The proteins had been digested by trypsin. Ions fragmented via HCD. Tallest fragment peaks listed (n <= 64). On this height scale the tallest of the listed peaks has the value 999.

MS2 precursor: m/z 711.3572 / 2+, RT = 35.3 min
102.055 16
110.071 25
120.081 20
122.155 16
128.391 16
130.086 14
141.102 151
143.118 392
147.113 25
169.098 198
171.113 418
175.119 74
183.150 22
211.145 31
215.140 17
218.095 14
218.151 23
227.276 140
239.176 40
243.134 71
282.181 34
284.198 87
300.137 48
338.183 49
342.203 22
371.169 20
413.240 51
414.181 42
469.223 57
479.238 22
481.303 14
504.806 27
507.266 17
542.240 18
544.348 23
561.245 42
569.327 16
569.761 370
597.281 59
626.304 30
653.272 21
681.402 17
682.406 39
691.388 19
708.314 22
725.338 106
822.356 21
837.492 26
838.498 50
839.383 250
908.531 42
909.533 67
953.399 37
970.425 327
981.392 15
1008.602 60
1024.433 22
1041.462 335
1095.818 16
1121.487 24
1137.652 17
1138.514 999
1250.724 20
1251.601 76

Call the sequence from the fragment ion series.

For the precursor at m/z 711.3572 in charge state 2+, the neutral mass is 1420.700 Da.

Reading from the C-terminal end, the y series starts at water plus a proton (19.018):
y1 175.119: +156.101 = R
y2 338.183: +163.064 = Y
y3 469.223: +131.040 = M
y4 597.281: +128.058 = Q
y5 725.338: +128.057 = Q
y6 839.383: +114.045 = N
y7 970.425: +131.042 = M
y8 1041.462: +71.037 = A
y9 1138.514: +97.052 = P
y10 1251.601: +113.087 = L/I
Delta (MH+ - last y): 170.11 = possibly A + V, or G + L/I

b ladder as read from the N-terminus, with a proton (1.007) as the base:
b2 171.113: +170.106 = possibly A + V, or G + L/I
b3 284.198: +113.085 = L/I

That gives (170.106 Da)LPAMNQQMYR; these steps do not settle the rest. I and L are not distinguished.

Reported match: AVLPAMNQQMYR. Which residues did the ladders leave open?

Gap 170.106 -> AV (170.106)
The whole peptide comes to 1420.696 Da, against 1420.700 measured.

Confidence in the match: confident, 99%
Matched peaks:
mz,ion
141.102,internal PA-CO
143.118,a2
169.098,internal PA
171.113,b2
175.119,y1
183.150,internal LP-CO
211.145,internal LP
282.181,internal LPA
284.198,b3
300.137,internal PAM
338.183,y2
371.169,internal NQQ
414.181,internal PAMN
469.223,y3
542.240,internal PAMNQ
561.245,y9-NH3++
569.761,y9++
597.281,y4
626.304,y10++
708.314,y5-NH3
725.338,y5
822.356,y6-NH3
839.383,y6
953.399,y7-NH3
970.425,y7
1024.433,y8-NH3
1041.462,y8
1121.487,y9-NH3
1138.514,y9
1251.601,y10